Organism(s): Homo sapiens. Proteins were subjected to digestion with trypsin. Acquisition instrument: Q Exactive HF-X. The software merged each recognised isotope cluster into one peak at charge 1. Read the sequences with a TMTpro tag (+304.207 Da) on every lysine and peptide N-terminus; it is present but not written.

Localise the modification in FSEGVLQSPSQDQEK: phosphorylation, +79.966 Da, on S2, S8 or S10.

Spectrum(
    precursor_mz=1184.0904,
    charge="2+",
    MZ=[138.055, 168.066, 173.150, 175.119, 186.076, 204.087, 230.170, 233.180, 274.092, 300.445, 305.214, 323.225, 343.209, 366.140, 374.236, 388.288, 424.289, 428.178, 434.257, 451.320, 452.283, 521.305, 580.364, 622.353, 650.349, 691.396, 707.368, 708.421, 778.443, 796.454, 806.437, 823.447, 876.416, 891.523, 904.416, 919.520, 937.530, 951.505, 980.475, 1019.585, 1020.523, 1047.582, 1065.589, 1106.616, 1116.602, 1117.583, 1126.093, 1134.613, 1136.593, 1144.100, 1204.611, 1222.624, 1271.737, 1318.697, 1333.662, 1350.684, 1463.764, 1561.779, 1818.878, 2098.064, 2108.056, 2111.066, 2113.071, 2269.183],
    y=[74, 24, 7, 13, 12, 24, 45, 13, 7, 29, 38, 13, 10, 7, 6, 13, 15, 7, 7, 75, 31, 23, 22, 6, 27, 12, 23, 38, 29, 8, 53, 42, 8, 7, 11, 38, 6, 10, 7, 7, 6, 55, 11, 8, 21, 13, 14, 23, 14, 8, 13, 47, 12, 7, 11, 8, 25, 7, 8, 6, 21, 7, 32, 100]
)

The modification is placed on S2, which gives FS[+79.9663]EGVLQSPSQDQEK. Evidence: b5 at 904.416, y8 at 1222.624 and y10 at 1463.764. Fits S2. Does not fit S8. With the modification on S2 there is a fit to b5 at 904.416, y8 at 1222.624 and y10 at 1463.764; with it on S10 there is not.

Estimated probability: 0.99
Interpreted peaks:
451.320,y1
580.364,y2
708.421,y3
823.447,y4
951.505,y5
1222.624,y8
1350.684,y9
1463.764,y10
452.283,b1
904.416,b5
691.396,y3-NH3
1020.523,y6-H2O
1117.583,y7-H2O
1204.611,y8-H2O
1333.662,y9-NH3
521.305,b2-H3PO4
650.349,b3-H3PO4
707.368,b4-H3PO4
806.437,b5-H3PO4
919.520,b6-H3PO4
1047.582,b7-H3PO4
1134.613,b8-H3PO4
1318.697,b10-H3PO4
1561.779,b12-H3PO4
1818.878,b14-H3PO4
424.289,a1
876.416,a5
428.178,int(PSQD)
305.214,intact tag